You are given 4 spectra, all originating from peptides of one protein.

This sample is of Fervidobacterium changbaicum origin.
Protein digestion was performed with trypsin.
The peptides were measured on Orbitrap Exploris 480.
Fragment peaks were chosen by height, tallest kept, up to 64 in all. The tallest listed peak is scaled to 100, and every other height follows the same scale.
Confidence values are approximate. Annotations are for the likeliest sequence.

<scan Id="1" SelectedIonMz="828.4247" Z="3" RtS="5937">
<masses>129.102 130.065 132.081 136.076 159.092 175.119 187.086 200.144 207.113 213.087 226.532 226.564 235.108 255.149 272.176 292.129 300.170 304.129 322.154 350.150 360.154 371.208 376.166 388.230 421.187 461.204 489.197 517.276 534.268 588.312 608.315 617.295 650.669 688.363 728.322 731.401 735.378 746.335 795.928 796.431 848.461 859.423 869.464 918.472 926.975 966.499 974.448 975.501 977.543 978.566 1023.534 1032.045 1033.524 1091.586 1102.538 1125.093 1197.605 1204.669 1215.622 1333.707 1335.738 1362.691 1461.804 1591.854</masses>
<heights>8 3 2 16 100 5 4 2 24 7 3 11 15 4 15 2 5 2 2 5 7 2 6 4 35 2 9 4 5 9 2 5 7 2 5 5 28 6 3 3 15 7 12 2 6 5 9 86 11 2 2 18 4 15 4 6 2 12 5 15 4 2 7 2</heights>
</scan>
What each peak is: {"175.119": "y1", "388.230": "y3", "517.276": "y4", "588.312": "y5", "735.378": "y6", "848.461": "y7", "1091.586": "y9", "1204.669": "y10", "1333.707": "y11", "1461.804": "y12", "731.401": "y12++", "795.928": "y13++", "869.464": "y14++", "926.975": "y15++", "975.501": "y16++", "1032.045": "y17++", "688.363": "y17+++", "1125.093": "y18++", "235.108": "b2", "421.187": "b3", "534.268": "b4", "371.208": "y3-NH3", "966.499": "y16-H2O++", "1023.534": "y17-NH3++", "1197.605": "y19-H2O++", "207.113": "a2", "213.087": "PD internal", "272.176": "WL-CO internal", "300.170": "WL internal", "322.154": "YW-CO internal", "350.150": "YW internal", "360.154": "PDF internal", "489.197": "PDFE internal", "617.295": "PDFEK internal", "746.335": "PDFEKE internal", "136.076": "imm Y", "159.092": "imm W", "796.431": "y13++ 13C"}
Ranked matches: {"AYWLPDFEKEIDKIFAENVR": "99%"}

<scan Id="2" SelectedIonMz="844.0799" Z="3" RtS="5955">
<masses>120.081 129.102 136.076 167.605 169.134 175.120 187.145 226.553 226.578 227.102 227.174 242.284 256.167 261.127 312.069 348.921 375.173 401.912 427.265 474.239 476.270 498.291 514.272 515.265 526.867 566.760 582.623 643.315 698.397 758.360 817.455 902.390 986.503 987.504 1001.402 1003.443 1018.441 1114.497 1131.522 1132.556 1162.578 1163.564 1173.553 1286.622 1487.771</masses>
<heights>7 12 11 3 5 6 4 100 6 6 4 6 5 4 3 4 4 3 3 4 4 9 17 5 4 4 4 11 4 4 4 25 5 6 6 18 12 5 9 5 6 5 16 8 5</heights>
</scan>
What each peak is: {"175.120": "y1", "514.272": "y5", "643.315": "y6", "902.390": "y9", "1003.443": "y10", "1173.553": "y12", "1286.622": "y13", "261.127": "b2", "375.173": "b3", "474.239": "b4", "1018.441": "b9", "1131.522": "b10", "1001.402": "b9-NH3", "1114.497": "b10-NH3"}
Ranked matches: {"M(+15.99)LNVGDWDAIIIGLTGSDEPQGGR": "99%"}

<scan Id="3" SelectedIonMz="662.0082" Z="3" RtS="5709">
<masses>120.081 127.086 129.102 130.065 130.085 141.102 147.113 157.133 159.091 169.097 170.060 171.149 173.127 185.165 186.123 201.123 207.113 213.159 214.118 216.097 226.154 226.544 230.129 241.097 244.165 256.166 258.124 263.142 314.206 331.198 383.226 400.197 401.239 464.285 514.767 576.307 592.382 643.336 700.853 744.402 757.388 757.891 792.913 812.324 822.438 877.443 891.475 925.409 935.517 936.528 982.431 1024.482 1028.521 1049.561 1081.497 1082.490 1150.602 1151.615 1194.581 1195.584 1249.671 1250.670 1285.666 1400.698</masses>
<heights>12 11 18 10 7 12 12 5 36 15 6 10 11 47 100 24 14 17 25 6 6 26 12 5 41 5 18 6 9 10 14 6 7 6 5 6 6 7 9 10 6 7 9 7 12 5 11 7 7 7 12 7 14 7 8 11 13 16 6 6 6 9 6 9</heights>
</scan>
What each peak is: {"147.113": "y1", "244.165": "y2", "331.198": "y3", "744.402": "y6", "891.475": "y7", "1028.521": "y8", "514.767": "y8++", "1285.666": "y11", "643.336": "y11++", "1400.698": "y12", "700.853": "y12++", "757.388": "y13++", "792.913": "y14++", "214.118": "b2", "400.197": "b3", "129.102": "y1-H2O", "130.085": "y1-NH3", "226.154": "y2-H2O", "877.443": "y15-NH3++", "186.123": "a2", "173.127": "SL-CO internal", "201.123": "SL internal", "230.129": "WA-CO internal", "258.124": "WA internal", "120.081": "imm F", "159.091": "imm W", "757.891": "y13++ 13C"}
Ranked matches: {"NVWAIDGSLHFWNLSPK": "99%"}

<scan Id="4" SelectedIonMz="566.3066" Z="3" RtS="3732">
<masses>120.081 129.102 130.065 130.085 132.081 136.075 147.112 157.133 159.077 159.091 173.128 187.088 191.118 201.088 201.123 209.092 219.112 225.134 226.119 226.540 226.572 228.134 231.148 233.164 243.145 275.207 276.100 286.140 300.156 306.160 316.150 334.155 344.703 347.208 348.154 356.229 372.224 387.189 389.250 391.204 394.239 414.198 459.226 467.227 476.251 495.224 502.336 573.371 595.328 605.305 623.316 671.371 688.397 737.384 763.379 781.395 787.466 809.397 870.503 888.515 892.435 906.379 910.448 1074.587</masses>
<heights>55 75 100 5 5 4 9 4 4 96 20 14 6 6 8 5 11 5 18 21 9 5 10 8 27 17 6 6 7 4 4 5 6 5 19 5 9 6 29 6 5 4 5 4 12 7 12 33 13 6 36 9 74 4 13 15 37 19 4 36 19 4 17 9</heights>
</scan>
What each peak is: {"147.112": "y1", "275.207": "y2", "389.250": "y3", "502.336": "y4", "573.371": "y5", "688.397": "y6", "344.703": "y6++", "787.466": "y7", "394.239": "y7++", "888.515": "y8", "1074.587": "y9", "347.208": "b3", "476.251": "b4", "623.316": "b5", "809.397": "b6", "910.448": "b7", "129.102": "y1-H2O", "130.085": "y1-NH3", "372.224": "y3-NH3", "671.371": "y6-NH3", "870.503": "y8-H2O", "459.226": "b4-NH3", "605.305": "b5-H2O", "892.435": "b7-H2O", "595.328": "a5", "173.128": "TV-CO internal", "191.118": "FA-CO internal", "201.088": "AE internal", "201.123": "TV internal", "219.112": "FA internal", "228.134": "IN internal", "243.145": "NK internal", "286.140": "VDA internal", "300.156": "DAI internal", "306.160": "FW-CO internal", "316.150": "TVD internal", "334.155": "FW internal", "348.154": "FAE internal", "356.229": "INK internal", "387.189": "TVDA internal", "414.198": "DAIN internal", "495.224": "FAEF internal", "120.081": "imm F", "159.091": "imm W"}
Ranked matches: {"KFAEFWTVDAINKK": "99%"}

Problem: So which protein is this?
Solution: Peptide ABC transporter substrate-binding protein (CBS1_06675, A0ABX5QSF3).

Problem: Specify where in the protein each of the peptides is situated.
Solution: KFAEFWTVDAINKK (194-207), MLNVGDWDAIIIGLTGSDEPQGGR (452-475), NVWAIDGSLHFWNLSPK (476-492), AYWLPDFEKEIDKIFAENVR (501-520).

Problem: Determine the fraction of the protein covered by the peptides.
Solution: Residues covered: 75; residues in the protein: 582; coverage: 13%.